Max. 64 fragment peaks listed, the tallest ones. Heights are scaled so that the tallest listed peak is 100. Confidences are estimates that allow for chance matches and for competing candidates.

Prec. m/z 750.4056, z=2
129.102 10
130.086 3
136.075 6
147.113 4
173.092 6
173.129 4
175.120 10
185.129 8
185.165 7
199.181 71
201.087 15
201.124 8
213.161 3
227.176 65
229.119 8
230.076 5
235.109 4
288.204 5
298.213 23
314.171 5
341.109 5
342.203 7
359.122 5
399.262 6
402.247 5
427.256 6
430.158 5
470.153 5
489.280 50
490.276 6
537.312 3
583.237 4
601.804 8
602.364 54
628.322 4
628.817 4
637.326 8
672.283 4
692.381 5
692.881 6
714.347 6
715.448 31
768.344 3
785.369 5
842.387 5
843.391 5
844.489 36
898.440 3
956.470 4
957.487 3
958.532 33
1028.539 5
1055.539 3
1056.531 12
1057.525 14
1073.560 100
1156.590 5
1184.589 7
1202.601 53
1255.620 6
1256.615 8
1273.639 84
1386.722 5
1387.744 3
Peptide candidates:
  AGAREGAERGVSAIR [probable]
Mods: none; Molecular formula: C60H106N24O21; Calculated monoisotopic mass: 1498.7964 Da; Error: +0.1 ppm; Share of listed intensity explained: 8%; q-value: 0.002; Source protein: Apolipoprotein E (Apoe, P08226); Position in protein: 174-188
Annotated peaks:
ion	m/z
y1	175.120
y2	288.204
y6	602.364

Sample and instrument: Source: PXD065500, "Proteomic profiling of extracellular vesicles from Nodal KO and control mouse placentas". The analysed material came from Mus musculus. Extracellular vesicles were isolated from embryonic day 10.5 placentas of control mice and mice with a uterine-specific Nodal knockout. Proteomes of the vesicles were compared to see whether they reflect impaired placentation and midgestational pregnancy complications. Recorded for this sample: material: placental extracellular vesicles; time: embryonic day 10.5; extract: size exclusion chromatography EVs, gel band. Protein digestion was performed with trypsin. MS/MS acquired on Orbitrap Fusion.